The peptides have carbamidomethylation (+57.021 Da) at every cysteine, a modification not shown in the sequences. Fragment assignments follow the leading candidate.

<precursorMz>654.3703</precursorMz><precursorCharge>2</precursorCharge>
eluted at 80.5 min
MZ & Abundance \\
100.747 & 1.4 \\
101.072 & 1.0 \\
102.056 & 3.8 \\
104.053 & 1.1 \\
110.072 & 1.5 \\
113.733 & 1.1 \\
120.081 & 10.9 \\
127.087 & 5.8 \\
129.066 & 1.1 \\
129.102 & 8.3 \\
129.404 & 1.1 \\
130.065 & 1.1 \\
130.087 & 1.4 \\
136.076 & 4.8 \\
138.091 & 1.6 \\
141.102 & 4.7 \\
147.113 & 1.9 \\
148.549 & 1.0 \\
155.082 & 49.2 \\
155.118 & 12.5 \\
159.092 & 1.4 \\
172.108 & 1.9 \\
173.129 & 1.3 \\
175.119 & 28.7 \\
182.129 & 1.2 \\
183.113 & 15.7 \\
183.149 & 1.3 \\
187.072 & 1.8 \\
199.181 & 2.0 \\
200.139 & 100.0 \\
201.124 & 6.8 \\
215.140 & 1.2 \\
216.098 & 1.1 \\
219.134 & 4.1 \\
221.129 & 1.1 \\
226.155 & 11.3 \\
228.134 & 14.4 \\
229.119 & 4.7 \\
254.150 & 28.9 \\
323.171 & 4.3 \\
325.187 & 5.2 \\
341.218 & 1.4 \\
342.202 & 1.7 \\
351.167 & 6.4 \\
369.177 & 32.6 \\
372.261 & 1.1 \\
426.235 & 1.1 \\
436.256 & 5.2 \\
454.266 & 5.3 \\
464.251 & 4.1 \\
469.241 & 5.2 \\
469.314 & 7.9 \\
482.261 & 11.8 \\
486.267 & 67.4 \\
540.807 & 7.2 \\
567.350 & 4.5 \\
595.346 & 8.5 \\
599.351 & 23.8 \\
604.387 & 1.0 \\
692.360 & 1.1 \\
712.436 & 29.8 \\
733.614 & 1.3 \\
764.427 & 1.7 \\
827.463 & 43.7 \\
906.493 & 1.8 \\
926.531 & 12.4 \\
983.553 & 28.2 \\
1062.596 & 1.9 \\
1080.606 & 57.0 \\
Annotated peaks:
| m/z | ion |
|---|---|
| 175.119 | y1 |
| 486.267 | y4 |
| 599.351 | y5 |
| 712.436 | y6 |
| 827.463 | y7 |
| 926.531 | y8 |
| 983.553 | y9 |
| 1080.606 | y10 |
| 540.807 | y10^2 |
| 228.134 | b2 |
| 325.187 | b3 |
| 469.241 | y4-17 |
| 1062.596 | y10-18 |
| 464.251 | b5-17 |
| 692.360 | b7-17 |
| 200.139 | a2 |
| 127.087 | PG-28 internal |
| 155.082 | PG internal |
| 201.124 | DL-28 internal |
| 229.119 | DL internal |
| 254.150 | PGV internal |
| 342.202 | DLL internal |
| 369.177 | PGVD internal |
| 482.261 | PGVDL internal |
| 595.346 | PGVDLL internal |
Best candidate: NLPGVDLLPVDR
Estimated probability: 0.99
Monoisotopic mass: 1306.7245 Da; Error: +1.2 ppm; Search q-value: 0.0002; Neutral mass: 1306.726 Da; Order taken from the database: N1-L2, P9-D11

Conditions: Peptides were produced with trypsin as the protease. Instrument used: Q Exactive.